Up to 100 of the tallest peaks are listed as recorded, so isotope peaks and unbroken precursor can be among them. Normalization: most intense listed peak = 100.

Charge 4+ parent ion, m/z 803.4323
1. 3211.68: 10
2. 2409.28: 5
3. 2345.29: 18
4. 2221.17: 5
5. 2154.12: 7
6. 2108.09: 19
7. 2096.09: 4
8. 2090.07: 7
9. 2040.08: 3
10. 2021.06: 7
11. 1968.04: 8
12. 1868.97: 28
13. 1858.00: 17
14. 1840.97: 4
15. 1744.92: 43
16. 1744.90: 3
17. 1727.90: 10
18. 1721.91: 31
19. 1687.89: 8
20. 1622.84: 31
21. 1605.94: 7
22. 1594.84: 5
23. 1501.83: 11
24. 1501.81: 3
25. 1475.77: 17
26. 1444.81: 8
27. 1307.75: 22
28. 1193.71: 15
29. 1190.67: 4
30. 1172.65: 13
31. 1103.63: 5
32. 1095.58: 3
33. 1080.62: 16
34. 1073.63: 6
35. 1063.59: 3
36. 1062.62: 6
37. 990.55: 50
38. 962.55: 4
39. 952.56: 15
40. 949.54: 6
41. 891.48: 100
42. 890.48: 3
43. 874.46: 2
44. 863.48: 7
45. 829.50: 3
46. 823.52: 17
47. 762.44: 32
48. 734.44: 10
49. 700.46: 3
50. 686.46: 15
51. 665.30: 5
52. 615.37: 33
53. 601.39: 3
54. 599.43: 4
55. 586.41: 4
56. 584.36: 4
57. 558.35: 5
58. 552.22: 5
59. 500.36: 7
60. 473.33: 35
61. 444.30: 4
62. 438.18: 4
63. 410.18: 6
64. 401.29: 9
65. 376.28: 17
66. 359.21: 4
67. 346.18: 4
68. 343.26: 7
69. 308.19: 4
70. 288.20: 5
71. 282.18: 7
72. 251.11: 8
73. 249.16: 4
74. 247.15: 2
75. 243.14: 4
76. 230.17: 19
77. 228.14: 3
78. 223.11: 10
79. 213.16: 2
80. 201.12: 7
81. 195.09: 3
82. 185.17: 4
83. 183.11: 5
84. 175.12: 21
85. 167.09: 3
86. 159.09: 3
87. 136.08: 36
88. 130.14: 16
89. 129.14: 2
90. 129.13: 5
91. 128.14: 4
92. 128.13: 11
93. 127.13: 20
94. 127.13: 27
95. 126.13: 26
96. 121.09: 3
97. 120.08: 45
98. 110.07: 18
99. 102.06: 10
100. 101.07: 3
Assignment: (tmt)-LTNGFEVISYIGGEGHNLQEHSVVLIR
Probability: 99%
Chemical formula: C141[13C]4H229N38[15N]O43
Calculated monoisotopic mass: 3209.7036 Da
Mass error: -1.1 ppm
Bonds covered: 25 of 26
From protein: Small ribosomal subunit protein uS12 (rpsL, Q0K609)
Residues: 57-83
Species: Cupriavidus necator
Order not fixed by the main ion series: G13-E14
Annotated peaks: y(1) 175.12, y(2) 288.20, y(3) 401.29, y(4) 500.36, y(5) 599.43, y(6) 686.46, y(7) 823.52, y(8) 952.56, y(9) 1080.62, y(10) 1193.71, y(11) 1307.75, y(12) 1444.81, y(13) 1501.83, y(15) 1687.89, y(16) 1744.92, y(17) 1858.00, y(18) 2021.06, y(19) 2108.09, y(20) 2221.17, b(1) 343.26, b(2) 444.30, b(3) 558.35, b(4) 615.37, b(5) 762.44, b(6) 891.48, b(7) 990.55, b(8) 1103.63, b(9) 1190.67, y(9)-H2O 1062.62, y(9)-NH3 1063.59, y(16)-NH3 1727.90, y(17)-NH3 1840.97, y(19)-H2O 2090.07, b(6)-NH3 874.46, b(9)-H2O 1172.65, a(5) 734.44, a(6) 863.48, a(7) 962.55, internal GH-CO 167.09, internal IS-H2O 183.11, internal VI-CO 185.17, internal GH 195.09, internal IS 201.12, internal VI 213.16, internal SY-CO 223.11, internal NL 228.14, internal SY 251.11, internal EGHN 438.18, imm(Q) 101.07, imm(E) 102.06, imm(H) 110.07, imm(F) 120.08, imm(Y) 136.08, tag ion 230.17, reporter 126.13, reporter 127.13, reporter 127.13, reporter 128.13, reporter 128.14, reporter 129.13, reporter 129.14, reporter 130.14, imm(F) M+1 121.09

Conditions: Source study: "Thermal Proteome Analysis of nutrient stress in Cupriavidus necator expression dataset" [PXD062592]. The sample material stems from Cupriavidus necator H16. Cells lysed in urea or heated over a 30–100 °C gradient then lysed; tryptic digestion, TMT-10plex labelling for thermal profiling; nano-LC C18, 300 min gradient; Q Exactive positive mode, top-12 DDA HCD; MaxQuant search. Sample conditions: strain: H16; material: cells. The sample was digested using trypsin. The instrument in this experiment was Q Exactive. Multiply charged fragments may be listed at their singly charged m/z, since the data were charge-deconvoluted.